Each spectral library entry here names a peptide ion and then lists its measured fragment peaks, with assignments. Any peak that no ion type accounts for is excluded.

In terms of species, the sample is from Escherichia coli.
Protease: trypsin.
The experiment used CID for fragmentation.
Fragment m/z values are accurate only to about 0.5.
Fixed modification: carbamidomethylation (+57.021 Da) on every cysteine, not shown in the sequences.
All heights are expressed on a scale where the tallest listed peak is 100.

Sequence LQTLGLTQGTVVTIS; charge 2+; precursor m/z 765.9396
419.18 17 y4
608.28 26 b6-H2O
626.36 90 b6
627.40 8 b6 13C
757.09 41 parent-H2O++
855.38 23 b8
905.49 100 y9
906.49 29 y9 13C
1075.45 16 y11
1076.36 8 y11 13C
1112.68 28 b11
1113.62 14 b11 13C
1211.73 54 b12
1212.72 20 b12 13C
1294.75 27 b13-H2O
1312.69 17 b13
Confidence: 99%

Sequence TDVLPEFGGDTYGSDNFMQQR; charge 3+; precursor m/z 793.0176
316.26 13 b3
429.17 27 b4
562.33 11 y4
674.05 7 y11++
731.54 11 y12++
802.31 12 b7
861.97 22 y15++
908.49 36 b17++
926.86 8 y16++
966.23 48 y17-H2O++
973.96 11 b18++
975.09 100 y17++
1031.58 20 b10 or y18++
1038.03 7 b19++
1082.49 11 y9
1102.00 10 b20++
Confidence: 99%

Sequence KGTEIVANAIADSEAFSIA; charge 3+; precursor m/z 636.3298
442.78 27 b9++
499.31 71 b10++
508.22 19 y5
529.21 18 b5
534.78 44 b11++
592.29 37 b12++
700.44 18 b14++
735.88 36 b15++
809.59 35 b16++
853.05 74 b17++
884.46 19 b9
909.64 100 b18++
Confidence: 99%

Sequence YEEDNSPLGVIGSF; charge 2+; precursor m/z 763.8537
235.07 4 y2-H2O
253.11 9 y2
292.15 4 y3-H2O
310.15 16 y3
405.20 15 y4-H2O
422.11 6 b3
423.29 53 y4
424.29 6 y4 13C
522.24 7 y5
537.18 3 b4
579.25 35 y6
580.28 6 y6 13C
634.31 3 b5-NH3
651.20 29 b5
652.21 6 b5 13C
720.24 11 b6-H2O
721.27 11 b6-NH3
722.33 3 b6-NH3 13C
738.26 45 b6
739.30 10 b6 13C
754.78 21 parent-H2O++
789.46 73 y8
790.48 17 y8 13C
876.49 39 y9
877.58 9 y9 13C
930.39 5 b8-H2O
931.42 16 b8-NH3
932.32 3 b8-NH3 13C
948.38 25 b8
949.31 9 b8 13C
988.46 4 b9-NH3
990.56 4 y10
1005.45 5 b9
1086.53 13 b10-H2O
1087.46 25 b10-NH3
1088.47 10 b10-NH3 13C
1104.51 100 b10
1105.51 47 y11
1106.55 5 y11 13C
1199.56 5 b11-H2O
1200.60 10 b11-NH3
1217.60 73 b11
1218.59 22 b11 13C
1274.60 14 b12
1275.58 5 b12 13C
1361.66 6 b13
Confidence: 99%